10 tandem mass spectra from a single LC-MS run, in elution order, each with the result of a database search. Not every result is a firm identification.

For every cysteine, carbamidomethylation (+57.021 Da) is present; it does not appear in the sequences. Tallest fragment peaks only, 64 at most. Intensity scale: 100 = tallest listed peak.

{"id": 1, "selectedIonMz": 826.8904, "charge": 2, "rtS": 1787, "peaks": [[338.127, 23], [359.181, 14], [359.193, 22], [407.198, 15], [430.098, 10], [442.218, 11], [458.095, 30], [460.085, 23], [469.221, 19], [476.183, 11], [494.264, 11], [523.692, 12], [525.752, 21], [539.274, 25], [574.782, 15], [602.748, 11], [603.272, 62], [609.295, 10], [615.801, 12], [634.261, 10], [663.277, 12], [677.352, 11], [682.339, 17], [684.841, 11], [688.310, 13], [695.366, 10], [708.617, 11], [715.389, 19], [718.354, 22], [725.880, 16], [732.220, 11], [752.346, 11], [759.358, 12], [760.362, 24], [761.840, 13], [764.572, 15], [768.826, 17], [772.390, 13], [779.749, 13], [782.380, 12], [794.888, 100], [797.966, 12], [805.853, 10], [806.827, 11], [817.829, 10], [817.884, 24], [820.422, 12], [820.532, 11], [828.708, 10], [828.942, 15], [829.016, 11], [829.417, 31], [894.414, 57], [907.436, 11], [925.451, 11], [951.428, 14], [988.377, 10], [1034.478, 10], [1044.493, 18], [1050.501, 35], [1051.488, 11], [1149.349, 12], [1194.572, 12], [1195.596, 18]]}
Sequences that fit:
1. MSHLGRPDGVPM(+15.99)PDK, tentative, 60%
2. anything else, tentative, 40%
Ions assigned: 794.888 p-CH4SO^2, 603.272 y5, 894.414 b8, 1050.501 b10, 539.274 y5-CH4SO, 817.884 p-H2O^2, 338.127 b3-H2O, 359.193 y3, 525.752 b10^2, 469.221 b4, 682.339 b6, 951.428 b9, 759.358 y7, 907.436 y9-CH4SO, 695.366 y7-CH4SO

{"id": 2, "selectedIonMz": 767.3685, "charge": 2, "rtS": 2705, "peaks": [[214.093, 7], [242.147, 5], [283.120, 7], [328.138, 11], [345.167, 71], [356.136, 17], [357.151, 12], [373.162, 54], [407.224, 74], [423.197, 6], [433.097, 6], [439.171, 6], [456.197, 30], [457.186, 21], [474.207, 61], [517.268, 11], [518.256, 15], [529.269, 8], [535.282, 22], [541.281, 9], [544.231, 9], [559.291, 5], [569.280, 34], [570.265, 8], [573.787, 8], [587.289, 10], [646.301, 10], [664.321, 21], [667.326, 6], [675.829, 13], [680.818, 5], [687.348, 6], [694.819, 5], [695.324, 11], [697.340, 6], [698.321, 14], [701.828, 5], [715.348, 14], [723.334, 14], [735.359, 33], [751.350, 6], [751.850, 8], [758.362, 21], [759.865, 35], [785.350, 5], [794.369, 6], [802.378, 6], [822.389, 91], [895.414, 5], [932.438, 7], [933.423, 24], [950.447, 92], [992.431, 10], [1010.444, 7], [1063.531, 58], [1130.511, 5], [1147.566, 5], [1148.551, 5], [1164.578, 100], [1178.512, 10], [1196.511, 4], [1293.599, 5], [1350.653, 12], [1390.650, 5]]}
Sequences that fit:
1. LQ(-17.03)IWDTAGQESFR, speculative, 30%
2. anything else, fair, 70%
Ions assigned: 758.362 p-H2O^2, 723.334 y6, 646.301 y11-H2O^2, 1178.512 y10-H2O, 992.431 y9-H2O, 1010.444 y9, 794.369 y7, 895.414 y8, 1196.511 y10

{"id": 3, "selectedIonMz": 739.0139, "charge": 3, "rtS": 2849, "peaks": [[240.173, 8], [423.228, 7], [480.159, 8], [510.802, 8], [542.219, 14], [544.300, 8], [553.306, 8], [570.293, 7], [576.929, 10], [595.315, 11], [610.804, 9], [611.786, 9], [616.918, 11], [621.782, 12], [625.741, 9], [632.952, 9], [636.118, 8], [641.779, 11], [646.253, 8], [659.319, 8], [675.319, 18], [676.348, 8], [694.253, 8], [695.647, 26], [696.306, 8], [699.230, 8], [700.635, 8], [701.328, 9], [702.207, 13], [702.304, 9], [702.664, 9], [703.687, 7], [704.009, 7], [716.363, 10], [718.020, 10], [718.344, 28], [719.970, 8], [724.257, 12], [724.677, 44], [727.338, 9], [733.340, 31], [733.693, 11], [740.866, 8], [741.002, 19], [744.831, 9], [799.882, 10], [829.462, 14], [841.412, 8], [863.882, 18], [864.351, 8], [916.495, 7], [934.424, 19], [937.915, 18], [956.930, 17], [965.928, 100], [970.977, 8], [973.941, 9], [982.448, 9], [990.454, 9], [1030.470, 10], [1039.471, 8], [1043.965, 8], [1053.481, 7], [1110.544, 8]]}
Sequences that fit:
1. LK(+43.01)GEM(+15.99)MDLQHGSLFFSTSK, speculative, 15%
2. (+43.01)-LKGEM(+15.99)MDLQHGSLFFSTSK, speculative, 15%
3. (+43.01)-LKGEMM(+15.99)DLQHGSLFFSTSK, speculative, 10%
4. anything else, tentative, 60%
Ions assigned (top candidate): 965.928 y17^2, 733.340 p-NH3^3, 863.882 y15-H2O^2, 956.930 y17-H2O^2, 829.462 y7, 621.782 b10^2, 641.779 b11-NH3^2, 716.363 y6, 610.804 y11-H2O^2, 982.448 b17-H2O^2, 701.328 y18^3, 676.348 y12^2, 864.351 b7, 1110.544 y10, 916.495 y8

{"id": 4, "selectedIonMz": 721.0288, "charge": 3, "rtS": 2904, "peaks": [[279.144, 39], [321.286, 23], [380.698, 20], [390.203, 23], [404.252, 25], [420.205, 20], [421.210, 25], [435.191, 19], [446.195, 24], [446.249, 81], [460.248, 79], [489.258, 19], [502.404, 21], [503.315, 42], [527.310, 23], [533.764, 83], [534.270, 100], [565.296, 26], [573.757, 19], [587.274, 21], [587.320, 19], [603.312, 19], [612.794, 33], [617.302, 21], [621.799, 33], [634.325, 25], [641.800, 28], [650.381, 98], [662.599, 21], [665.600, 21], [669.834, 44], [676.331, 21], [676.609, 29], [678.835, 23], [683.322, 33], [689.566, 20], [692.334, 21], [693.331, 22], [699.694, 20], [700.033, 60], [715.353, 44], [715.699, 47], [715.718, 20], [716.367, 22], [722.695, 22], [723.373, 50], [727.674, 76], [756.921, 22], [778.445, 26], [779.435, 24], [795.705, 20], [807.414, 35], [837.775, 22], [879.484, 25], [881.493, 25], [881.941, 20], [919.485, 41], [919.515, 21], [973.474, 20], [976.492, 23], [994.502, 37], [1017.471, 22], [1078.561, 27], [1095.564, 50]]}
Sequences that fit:
1. NLHSITGT(-18.01)LM(+15.99)TDTQFVSAVK, speculative, 35%
2. anything else, fair, 65%
Ions assigned: 534.270 b10^2 iso1, 650.381 y6, 533.764 b10^2, 460.248 b9^2, 723.373 b7, 1095.564 y10, 669.834 y12-NH3^2, 715.353 p-NH3^3, 503.315 y5, 919.485 b9, 994.502 y9, 612.794 y11-H2O^2, 621.799 y11^2, 683.322 b13-H2O^2, 641.800 b12^2, 565.296 b5, 778.445 y7, 404.252 y4, 879.484 y8, 976.492 y9-H2O, 692.334 b13^2, 699.694 p-CH4SO^3, 489.258 y9-NH3^2, 435.191 b4-NH3

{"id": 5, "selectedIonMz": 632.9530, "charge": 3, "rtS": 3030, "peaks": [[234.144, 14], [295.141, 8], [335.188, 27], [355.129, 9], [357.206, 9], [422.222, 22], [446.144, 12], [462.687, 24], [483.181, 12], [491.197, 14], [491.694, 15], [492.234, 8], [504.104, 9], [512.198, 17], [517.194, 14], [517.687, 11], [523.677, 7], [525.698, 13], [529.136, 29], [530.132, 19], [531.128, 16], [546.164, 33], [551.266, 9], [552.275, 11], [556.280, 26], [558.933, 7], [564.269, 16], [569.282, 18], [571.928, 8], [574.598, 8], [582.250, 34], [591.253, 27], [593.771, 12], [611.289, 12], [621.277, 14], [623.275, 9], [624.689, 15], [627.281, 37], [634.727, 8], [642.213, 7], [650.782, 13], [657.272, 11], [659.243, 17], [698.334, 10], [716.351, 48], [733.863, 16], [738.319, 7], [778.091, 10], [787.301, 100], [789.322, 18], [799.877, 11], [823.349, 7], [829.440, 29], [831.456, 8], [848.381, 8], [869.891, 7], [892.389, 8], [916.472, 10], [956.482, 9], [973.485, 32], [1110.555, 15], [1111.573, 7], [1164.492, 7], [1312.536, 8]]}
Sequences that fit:
1. GE(-18.01)MMDLQHGSLFFSTSK, fair, 80%
2. GEMMD(-18.01)LQHGSLFFSTSK, speculative, 5%
3. anything else, speculative, 15%
Ions assigned (top candidate): 787.301 b7, 716.351 y6, 627.281 p-NH3^3, 582.250 b11-H2O^2, 546.164 b5, 973.485 y9, 829.440 y7, 591.253 b11^2, 335.188 y3, 462.687 b8^2, 422.222 y4, 569.282 y5, 659.243 b6, 733.863 y13^2, 1110.555 y10, 491.694 b9^2 iso1, 491.197 b9^2, 234.144 y2, 525.698 b10-H2O^2, 611.289 y11-NH3^2, 552.275 y5-NH3, 916.472 y8, 698.334 y6-H2O, 956.482 y9-NH3, 295.141 FF internal, 738.319 b13^2, 1164.492 b11-NH3, 823.349 b15-H2O^2

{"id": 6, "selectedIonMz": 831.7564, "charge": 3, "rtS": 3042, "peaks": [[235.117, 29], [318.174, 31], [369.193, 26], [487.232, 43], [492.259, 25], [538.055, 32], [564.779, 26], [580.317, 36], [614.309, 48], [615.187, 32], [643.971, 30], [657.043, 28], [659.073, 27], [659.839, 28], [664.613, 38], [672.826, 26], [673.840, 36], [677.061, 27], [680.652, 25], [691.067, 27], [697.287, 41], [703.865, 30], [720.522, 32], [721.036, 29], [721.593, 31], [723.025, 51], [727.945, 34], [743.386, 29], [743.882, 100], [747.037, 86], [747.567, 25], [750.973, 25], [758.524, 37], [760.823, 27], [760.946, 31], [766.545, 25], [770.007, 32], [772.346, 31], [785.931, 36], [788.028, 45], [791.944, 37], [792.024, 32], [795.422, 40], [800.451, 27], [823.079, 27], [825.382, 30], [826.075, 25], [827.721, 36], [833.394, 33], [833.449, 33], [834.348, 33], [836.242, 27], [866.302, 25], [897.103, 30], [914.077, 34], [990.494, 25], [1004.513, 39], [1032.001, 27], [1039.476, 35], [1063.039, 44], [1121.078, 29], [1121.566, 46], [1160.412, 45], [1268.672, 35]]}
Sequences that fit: none found

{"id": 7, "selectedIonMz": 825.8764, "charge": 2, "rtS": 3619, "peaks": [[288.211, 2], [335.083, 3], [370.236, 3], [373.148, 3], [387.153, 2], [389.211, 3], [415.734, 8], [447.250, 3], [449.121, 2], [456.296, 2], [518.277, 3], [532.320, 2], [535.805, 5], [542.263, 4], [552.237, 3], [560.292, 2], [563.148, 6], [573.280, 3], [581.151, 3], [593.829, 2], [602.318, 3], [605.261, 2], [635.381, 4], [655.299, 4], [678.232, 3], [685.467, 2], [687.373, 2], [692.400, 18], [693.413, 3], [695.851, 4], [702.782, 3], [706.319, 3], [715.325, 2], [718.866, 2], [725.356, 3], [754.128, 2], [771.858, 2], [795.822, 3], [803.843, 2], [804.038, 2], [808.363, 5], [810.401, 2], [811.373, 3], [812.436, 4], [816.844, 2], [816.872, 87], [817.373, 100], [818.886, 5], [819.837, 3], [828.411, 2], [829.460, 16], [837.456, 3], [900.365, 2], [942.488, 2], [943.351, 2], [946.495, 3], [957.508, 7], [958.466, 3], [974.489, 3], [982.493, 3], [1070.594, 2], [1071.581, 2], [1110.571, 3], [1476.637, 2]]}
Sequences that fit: unknown

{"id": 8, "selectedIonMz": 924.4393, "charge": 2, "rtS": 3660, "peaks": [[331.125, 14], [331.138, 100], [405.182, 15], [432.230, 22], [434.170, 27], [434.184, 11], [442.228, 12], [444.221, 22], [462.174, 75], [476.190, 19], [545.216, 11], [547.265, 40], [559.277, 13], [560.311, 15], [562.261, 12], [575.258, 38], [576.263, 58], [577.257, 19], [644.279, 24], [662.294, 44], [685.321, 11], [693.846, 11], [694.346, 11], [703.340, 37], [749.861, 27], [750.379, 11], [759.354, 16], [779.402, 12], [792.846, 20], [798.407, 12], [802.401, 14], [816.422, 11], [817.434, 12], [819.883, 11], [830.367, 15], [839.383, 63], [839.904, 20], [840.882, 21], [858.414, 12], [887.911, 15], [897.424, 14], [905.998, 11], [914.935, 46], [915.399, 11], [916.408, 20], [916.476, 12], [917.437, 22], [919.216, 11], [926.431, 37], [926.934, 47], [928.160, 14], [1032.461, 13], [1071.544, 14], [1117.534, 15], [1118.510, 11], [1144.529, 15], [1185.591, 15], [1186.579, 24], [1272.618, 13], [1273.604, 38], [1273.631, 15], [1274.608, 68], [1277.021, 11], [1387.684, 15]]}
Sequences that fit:
1. AVCMLSN(-17.03)TTAIAEAWAR, fair, 70%
2. anything else, speculative, 30%
Ions assigned: 331.138 b3, 462.174 b4, 839.383 y15^2, 662.294 b6, 547.265 a5, 1273.604 y12, 575.258 b5, 703.340 y6, 644.279 b6-H2O, 1186.579 y11, 432.230 y3, 759.354 y14^2, 830.367 y15-H2O^2, 1071.544 y10-H2O, 1032.461 b10, 798.407 y7-H2O, 694.346 y13^2 iso1, 750.379 y14-H2O^2, 685.321 y6-H2O, 693.846 y13^2, 816.422 y7, 434.184 a4

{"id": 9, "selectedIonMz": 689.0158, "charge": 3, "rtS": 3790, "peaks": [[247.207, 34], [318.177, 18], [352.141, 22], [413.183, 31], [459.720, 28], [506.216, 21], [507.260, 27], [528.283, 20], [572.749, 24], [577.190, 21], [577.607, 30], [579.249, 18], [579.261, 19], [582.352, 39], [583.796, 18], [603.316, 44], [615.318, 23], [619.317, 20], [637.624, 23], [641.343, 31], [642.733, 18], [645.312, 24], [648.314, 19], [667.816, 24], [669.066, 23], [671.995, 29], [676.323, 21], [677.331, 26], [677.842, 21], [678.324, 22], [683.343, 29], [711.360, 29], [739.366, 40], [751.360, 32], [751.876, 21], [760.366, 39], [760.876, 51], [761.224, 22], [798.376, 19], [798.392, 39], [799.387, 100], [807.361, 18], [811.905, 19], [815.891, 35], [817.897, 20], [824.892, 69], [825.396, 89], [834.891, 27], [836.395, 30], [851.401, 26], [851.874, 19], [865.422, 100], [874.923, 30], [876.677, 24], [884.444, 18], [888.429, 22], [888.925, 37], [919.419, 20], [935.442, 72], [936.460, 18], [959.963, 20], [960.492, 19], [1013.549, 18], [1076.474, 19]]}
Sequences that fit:
1. FGIVEGLMT(-18.01)TVHSYTATQK, speculative, 20%
2. FGIVEGLMTT(-18.01)VHSYTATQK, speculative, 20%
3. anything else, tentative, 60%
Ions assigned (top candidate): 865.422 y16-H2O^2, 825.396 y15^2 iso1, 935.442 y8, 824.892 y15^2, 603.316 b6, 798.392 y7, 760.366 y14^2, 815.891 y15-H2O^2, 751.360 y14-H2O^2, 836.395 b16-H2O^2, 683.343 p-NH3^3, 711.360 y6, 459.720 y8-NH3^2, 751.876 y14-NH3^2, 677.842 b13^2, 528.283 b5-H2O, 959.963 b18^2, 318.177 b3

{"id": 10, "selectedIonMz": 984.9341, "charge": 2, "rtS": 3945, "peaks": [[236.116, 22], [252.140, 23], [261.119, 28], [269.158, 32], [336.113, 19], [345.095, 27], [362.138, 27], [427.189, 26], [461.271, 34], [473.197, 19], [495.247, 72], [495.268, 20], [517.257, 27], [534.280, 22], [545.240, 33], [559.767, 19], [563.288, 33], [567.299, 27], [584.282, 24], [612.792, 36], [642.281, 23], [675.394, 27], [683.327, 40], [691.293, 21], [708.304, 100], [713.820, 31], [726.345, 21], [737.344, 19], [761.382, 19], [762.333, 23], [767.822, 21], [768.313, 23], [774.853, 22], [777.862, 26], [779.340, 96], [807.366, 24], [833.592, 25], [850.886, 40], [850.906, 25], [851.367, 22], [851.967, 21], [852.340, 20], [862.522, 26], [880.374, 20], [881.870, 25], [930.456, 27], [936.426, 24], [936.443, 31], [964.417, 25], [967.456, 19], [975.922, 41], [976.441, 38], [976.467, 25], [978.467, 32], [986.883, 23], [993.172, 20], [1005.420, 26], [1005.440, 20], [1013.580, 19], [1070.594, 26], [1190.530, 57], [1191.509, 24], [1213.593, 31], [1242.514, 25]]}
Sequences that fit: unknown

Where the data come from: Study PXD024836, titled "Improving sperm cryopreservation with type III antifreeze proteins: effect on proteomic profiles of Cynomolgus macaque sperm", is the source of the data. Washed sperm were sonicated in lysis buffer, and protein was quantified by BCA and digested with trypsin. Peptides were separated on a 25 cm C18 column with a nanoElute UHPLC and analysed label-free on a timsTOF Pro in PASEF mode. The digestion used trypsin. Mass spectrometer used: timsTOF Pro.